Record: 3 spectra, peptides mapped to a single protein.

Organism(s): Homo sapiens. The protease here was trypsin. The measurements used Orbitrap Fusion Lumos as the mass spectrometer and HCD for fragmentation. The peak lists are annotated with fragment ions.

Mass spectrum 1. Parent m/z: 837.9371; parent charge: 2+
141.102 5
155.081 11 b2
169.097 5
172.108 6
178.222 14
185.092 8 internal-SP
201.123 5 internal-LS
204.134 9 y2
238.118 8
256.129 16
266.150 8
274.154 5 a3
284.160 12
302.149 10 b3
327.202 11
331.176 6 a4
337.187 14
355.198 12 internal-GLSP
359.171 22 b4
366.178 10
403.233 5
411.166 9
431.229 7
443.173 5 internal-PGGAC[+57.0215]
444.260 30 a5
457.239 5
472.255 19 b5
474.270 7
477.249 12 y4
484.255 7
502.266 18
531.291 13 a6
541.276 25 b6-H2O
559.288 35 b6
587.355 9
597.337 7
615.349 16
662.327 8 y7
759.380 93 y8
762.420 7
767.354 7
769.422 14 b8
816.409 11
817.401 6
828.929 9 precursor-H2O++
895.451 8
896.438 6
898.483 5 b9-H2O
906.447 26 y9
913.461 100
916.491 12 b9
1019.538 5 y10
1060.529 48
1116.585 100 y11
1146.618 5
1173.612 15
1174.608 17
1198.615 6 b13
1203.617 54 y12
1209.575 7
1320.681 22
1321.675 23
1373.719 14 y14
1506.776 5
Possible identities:
- PGFGLSPIFPGGAC[+57.0215]LGK (high)

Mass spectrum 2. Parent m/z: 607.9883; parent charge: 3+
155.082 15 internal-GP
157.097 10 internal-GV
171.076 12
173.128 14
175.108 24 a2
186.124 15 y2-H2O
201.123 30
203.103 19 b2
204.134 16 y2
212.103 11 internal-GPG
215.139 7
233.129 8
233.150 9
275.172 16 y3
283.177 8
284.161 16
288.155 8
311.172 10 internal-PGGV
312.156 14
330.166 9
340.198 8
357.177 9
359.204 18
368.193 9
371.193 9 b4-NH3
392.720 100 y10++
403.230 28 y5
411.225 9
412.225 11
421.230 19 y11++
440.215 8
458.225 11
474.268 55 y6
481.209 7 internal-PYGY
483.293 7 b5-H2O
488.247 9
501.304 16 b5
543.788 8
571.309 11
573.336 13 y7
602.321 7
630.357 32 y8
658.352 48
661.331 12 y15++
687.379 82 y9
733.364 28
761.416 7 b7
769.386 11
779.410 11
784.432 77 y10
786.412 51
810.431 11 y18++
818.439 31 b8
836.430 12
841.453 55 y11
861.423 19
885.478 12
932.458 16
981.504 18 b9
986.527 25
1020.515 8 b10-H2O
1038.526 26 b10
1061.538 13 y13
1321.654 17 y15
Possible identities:
- TTGKLPYGYGPGGVAGAAGK (high)

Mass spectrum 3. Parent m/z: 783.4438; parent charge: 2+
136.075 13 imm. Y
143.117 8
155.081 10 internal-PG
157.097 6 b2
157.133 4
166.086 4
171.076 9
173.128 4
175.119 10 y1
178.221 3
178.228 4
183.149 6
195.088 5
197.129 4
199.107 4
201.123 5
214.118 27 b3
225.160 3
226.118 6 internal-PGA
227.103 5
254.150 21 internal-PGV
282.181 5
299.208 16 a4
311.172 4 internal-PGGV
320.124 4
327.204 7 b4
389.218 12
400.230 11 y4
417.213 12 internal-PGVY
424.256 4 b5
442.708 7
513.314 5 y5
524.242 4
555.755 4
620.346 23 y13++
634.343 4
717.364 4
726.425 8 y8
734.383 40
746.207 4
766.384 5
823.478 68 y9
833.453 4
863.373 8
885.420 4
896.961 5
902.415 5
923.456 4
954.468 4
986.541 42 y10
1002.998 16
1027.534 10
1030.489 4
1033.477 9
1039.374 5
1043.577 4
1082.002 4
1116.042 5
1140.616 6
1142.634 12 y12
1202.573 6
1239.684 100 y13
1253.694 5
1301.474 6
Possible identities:
- GVGLPGVYPGGVLPGAR (high)

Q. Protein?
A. Elastin (ELN, P15502).

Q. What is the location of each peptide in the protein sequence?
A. GVGLPGVYPGGVLPGAR (143-159), TTGKLPYGYGPGGVAGAAGK (222-241), PGFGLSPIFPGGACLGK (763-779).

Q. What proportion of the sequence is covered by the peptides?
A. A total of 54 of 786 residues (7%).